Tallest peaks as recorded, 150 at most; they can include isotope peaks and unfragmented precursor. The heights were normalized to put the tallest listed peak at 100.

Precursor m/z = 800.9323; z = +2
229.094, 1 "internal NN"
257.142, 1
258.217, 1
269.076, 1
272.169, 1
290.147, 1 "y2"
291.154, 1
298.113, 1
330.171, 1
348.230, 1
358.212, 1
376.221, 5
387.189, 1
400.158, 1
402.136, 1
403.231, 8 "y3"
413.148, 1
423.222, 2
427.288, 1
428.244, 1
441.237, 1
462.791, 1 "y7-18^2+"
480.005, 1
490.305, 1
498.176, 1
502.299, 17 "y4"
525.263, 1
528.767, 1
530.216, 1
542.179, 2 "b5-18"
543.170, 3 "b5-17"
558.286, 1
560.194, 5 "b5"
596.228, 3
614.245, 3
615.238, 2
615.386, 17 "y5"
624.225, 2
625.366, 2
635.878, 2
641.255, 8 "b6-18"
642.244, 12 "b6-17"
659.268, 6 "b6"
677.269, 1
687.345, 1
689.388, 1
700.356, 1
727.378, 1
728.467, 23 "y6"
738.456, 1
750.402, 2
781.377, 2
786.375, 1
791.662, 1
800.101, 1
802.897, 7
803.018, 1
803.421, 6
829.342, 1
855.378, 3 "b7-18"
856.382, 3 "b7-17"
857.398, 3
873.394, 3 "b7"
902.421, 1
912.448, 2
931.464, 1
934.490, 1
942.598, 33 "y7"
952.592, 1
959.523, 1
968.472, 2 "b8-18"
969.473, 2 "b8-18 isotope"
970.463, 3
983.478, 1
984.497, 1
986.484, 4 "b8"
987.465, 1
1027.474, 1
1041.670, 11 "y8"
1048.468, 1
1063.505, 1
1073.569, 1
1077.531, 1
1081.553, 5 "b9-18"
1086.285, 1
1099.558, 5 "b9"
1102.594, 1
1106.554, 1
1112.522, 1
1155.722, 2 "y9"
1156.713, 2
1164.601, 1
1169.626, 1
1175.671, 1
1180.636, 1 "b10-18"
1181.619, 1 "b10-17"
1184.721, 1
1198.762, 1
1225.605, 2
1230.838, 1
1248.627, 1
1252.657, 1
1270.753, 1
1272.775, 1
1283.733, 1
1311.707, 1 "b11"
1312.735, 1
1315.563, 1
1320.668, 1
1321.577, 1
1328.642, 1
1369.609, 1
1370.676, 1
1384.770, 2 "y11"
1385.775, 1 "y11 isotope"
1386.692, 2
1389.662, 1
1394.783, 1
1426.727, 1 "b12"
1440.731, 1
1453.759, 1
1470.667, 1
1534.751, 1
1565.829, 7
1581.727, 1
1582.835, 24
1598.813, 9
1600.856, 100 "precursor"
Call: ESDNNVK(+86.04)LIVLDR, 90%
Modifications: hydroxyisobutyrylation on K7
Calculated monoisotopic mass: 1599.8468 Da
Mass error: +2.0 ppm
Explained intensity: 66%
Bond coverage: 10 of 12
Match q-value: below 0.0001
Source protein: Coatomer subunit beta (Copb1, Q9JIF7)
Protein positions: 292-304
Order not shown by the fragments: E1-S2, D3-N4

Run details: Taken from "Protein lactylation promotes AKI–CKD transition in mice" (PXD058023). The biological material was derived from Mus musculus. Recorded for this sample: material: kidney. Digestion enzyme: trypsin. These spectra were measured on timsTOF Pro. Processing: isotope clusters collapsed and converted to charge 1; other peaks left as measured.